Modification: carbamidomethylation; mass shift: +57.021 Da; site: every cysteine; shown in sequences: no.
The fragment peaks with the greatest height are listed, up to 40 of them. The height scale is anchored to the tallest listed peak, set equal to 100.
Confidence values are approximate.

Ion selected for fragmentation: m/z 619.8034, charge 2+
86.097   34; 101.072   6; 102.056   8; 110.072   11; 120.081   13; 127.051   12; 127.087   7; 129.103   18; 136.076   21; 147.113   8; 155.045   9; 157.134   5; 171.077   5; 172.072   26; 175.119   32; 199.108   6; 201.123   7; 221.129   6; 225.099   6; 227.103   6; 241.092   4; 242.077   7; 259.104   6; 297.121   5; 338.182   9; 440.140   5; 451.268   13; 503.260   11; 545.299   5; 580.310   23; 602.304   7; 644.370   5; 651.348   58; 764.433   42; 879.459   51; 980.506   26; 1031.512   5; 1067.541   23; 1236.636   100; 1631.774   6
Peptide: GNSTDLAELYR [99%]
Formula: C52H83N15O20
Mass error: -1.3 ppm
Explained intensity: 60%
Bond coverage: 9 of 10
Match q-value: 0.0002
Neutral mass: 1237.592 Da
Order not shown by the fragments: G1-N2
Labelled peaks: 651.348 (y5); 879.459 (y7); 764.433 (y6); 86.097 (Imm-L/I); 175.119 (y1); 172.072 (b2); 980.506 (y8); 580.310 (y4); 1067.541 (y9); 136.076 (Imm-Y); 451.268 (y3); 338.182 (y2); 155.045 (b2-NH3); 102.056 (Imm-E); 242.077 (b3-NH3); 259.104 (b3); 241.092 (b3-H2O)

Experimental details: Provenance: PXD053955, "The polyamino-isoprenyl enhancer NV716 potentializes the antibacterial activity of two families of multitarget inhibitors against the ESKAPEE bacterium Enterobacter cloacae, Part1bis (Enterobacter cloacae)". The sample material stems from Enterobacter cloacae. Enzymatic digestion was performed using trypsin. Mass spectrometer: Q Exactive Plus. The peak lists were processed by MaxQuant, which moves fragments of known charge to their 1+ m/z.